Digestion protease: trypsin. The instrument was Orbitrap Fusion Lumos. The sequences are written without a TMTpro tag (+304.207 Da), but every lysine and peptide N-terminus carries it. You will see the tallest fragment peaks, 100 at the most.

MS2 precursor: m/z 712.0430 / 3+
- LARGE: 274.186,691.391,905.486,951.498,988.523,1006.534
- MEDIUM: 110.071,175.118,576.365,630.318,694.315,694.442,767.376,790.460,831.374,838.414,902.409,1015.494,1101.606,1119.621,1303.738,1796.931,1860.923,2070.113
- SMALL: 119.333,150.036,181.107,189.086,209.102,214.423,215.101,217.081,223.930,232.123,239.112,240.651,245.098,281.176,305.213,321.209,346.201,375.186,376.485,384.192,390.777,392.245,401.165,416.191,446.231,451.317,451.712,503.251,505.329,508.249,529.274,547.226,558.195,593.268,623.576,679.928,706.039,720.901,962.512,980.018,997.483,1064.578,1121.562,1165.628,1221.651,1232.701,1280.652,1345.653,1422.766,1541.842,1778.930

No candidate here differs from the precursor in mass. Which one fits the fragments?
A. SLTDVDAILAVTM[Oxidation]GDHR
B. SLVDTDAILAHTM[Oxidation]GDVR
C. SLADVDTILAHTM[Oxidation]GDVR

Choice C (SLADVDTILAHTM[Oxidation]GDVR). Matches (b and y ions) = 13 for A, 20 for B and 24 for C.

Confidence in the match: 99%
Identified fragments:
175.118,y(1)
274.186,y(2)
446.231,y(4)
593.268,y(5)
694.315,y(6)
831.374,y(7)
416.191,y(7)^2+
902.409,y(8)
451.712,y(8)^2+
1015.494,y(9)
508.249,y(9)^2+
392.245,b(1)
505.329,b(2)
576.365,b(3)
691.391,b(4)
790.460,b(5)
905.486,b(6)
1006.534,b(7)
1119.621,b(8)
1232.701,b(9)
1303.738,b(10)
720.901,b(11)^2+
1541.842,b(12)
1860.923,b(15)
529.274,y(5)-CH4SO
630.318,y(6)-CH4SO
767.376,y(7)-CH4SO
384.192,y(7)-CH4SO^2+
838.414,y(8)-CH4SO
951.498,y(9)-CH4SO
997.483,y(9)-H2O
1064.578,y(10)-CH4SO
1165.628,y(11)-CH4SO
1280.652,y(12)-CH4SO
988.523,b(7)-H2O
1101.606,b(8)-H2O
1796.931,b(15)-CH4SO
706.039,prec-H2O^3+
181.107,int(AH-CO)
189.086,int(DT-CO)
209.102,int(AH)
215.101,int(DV)
217.081,int(DT)
239.112,int(HT)
401.165,int(ADVD)
110.071,imm H
305.213,tag ion